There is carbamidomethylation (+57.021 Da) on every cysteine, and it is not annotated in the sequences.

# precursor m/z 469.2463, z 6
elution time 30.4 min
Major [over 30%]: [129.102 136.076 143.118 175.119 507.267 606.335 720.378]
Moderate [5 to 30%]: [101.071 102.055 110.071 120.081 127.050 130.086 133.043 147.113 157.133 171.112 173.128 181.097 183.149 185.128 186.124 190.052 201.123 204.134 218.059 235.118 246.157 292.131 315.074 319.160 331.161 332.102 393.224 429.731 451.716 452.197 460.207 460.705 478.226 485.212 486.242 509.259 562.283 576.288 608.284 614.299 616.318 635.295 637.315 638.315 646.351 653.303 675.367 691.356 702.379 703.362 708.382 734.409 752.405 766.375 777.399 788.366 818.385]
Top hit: KSDLDTSKPLSEKPITHKVEEEDGK
Estimated confidence: 90%
Mods: none
Molecular formula: C120H200N32O45
Calculated mass: 2809.4345 Da
Protein match: Solute carrier family 12 member 2 (SLC12A2, P55011)
Residues: 959-983
Organism: Homo sapiens
Peak labels: imm(E) 102.055; imm(H) 110.071; y1-H2O 129.102; y1-NH3 130.086; y1 147.113; y2-H2O 186.124; y2 204.134; y3 319.160; b3 331.161; y12++ 691.356; precursor++++ 703.362

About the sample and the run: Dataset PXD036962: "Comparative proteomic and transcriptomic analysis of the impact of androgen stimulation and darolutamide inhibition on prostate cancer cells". Organism(s): Homo sapiens. Sample conditions: strain: VCaP; material: prostate cancer cell line. Digest: trypsin. Peptides were fragmented with HCD and the spectra were recorded on Q Exactive Plus.